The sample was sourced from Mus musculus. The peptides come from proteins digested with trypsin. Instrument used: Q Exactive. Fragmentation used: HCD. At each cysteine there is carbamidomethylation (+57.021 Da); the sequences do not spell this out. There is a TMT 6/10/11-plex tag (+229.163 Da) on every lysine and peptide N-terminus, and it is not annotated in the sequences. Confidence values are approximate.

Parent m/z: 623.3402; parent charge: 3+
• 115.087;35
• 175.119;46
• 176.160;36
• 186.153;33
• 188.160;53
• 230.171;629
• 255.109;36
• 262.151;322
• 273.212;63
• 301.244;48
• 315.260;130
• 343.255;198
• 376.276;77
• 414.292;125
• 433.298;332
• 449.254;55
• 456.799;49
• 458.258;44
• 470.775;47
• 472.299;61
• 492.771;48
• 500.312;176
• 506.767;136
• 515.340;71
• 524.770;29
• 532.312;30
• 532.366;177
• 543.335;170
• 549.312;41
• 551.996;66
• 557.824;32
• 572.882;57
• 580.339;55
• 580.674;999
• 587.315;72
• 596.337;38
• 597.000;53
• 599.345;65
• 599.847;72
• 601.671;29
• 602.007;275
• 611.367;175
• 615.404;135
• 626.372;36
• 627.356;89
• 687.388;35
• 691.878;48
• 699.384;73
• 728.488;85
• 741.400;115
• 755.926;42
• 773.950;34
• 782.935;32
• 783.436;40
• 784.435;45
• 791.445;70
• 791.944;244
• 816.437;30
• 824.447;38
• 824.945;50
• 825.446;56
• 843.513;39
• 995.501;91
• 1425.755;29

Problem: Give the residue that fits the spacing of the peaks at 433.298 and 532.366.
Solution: Measured gap 99.068 versus residue mass 99.068: a match to valine (V).

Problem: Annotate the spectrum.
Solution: 230.171 -> whole tag, 433.298 -> y(2), 602.007 -> parent-CH4SO+++, 343.255 -> b(1), 532.366 -> y(3), 500.312 -> y(7)-CH4SO++, 543.335 -> b(3), 615.404 -> y(4)-CH4SO, 315.260 -> a(1), 414.292 -> b(2), 741.400 -> b(5)-CH4SO, 728.488 -> y(5)-CH4SO, 376.276 -> y(1), 515.340 -> a(3), 843.513 -> y(6)-CH4SO, 626.372 -> b(4)-CH4SO, 532.312 -> y(7)++

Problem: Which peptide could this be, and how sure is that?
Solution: {"LAEM(ox)DRDLM(ox)VGK": "99%"}

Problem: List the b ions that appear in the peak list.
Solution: b1, b2 and b3.

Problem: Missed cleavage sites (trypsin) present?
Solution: 1 found, after R6.

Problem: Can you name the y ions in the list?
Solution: y1, y2, y3 and y7.